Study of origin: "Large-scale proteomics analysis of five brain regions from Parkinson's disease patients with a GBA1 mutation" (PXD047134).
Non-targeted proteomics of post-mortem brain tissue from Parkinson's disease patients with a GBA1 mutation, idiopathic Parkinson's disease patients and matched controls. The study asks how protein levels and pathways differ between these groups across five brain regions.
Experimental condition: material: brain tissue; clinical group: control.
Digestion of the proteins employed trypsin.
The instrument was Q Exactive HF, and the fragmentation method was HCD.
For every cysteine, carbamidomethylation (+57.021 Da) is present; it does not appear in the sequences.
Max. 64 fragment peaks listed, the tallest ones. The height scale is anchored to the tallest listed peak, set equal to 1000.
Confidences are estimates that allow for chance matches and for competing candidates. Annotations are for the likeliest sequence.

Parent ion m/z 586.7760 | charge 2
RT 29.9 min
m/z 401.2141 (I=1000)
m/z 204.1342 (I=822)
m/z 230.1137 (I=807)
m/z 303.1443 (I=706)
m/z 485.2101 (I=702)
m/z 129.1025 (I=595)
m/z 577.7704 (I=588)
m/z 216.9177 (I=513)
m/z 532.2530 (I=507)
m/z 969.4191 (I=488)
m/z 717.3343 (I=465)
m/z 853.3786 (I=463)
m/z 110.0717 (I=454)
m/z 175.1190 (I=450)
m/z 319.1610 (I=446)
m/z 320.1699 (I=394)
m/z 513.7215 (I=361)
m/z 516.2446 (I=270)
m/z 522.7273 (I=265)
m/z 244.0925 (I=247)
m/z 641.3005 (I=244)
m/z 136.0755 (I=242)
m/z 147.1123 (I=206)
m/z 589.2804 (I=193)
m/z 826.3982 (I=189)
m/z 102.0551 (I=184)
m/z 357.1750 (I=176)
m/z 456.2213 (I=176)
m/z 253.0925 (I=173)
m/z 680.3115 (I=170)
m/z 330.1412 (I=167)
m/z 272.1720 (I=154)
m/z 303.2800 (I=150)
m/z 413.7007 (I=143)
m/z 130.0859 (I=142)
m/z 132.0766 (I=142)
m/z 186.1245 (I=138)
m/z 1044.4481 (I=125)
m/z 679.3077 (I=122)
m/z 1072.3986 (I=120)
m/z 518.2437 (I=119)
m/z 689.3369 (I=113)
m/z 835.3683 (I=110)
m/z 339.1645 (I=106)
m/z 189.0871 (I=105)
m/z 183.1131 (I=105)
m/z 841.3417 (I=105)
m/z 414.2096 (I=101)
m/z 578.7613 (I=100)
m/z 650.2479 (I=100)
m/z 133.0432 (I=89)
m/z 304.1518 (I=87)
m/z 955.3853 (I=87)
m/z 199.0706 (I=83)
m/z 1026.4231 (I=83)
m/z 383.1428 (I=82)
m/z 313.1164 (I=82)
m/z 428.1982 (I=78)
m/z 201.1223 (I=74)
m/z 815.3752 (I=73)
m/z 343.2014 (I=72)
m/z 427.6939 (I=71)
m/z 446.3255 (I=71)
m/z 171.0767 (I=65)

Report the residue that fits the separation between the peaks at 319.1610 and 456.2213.
Spacing 137.0603 -> histidine (H), residue mass 137.0589.

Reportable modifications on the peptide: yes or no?
No, none.

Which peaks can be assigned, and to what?
- y1 +K, 147.1123
- y2 +G, 204.1342
- y3 +D, 319.1610
- y4 +H, 456.2213
- y6 +GQ, 641.3005
- y8 +PD, 853.3786
- b2 +YR, 320.1699
- b4 +PD, 532.2530
- b5 +G, 589.2804
- b6 +Q, 717.3343
- b7^2 +H, 427.6939
- b8 +D, 969.4191
- b8^2, 485.2101
- b9 +G, 1026.4231
- b9^2, 513.7215
- y1-H2O, 129.1025
- y1-NH3, 130.0859
- y2-H2O, 186.1245
- y8-H2O, 835.3683
- b2-NH3, 303.1443
- a6, 689.3369
- parent-H2O^2, 577.7704
- HD internal, 253.0925
- PDGQHD internal, 650.2479
- imm(H), 110.0717
- imm(Y), 136.0755
- b7^2 isotope, 428.1982

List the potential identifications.
  YRPDGQHDGK - 99%

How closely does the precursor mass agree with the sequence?
Theoretical m/z 586.7758; mass error +0.4 ppm.

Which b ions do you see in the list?
b2, b4, b5, b6, b7, b8 and b9.

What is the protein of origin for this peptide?
Contactin-1 (CNTN1, Q12860), residues 944 to 953.

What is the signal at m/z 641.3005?
m/z 641.3005 is labelled y6, which refers to the last 6 residues (GQHDGK), charge 1+.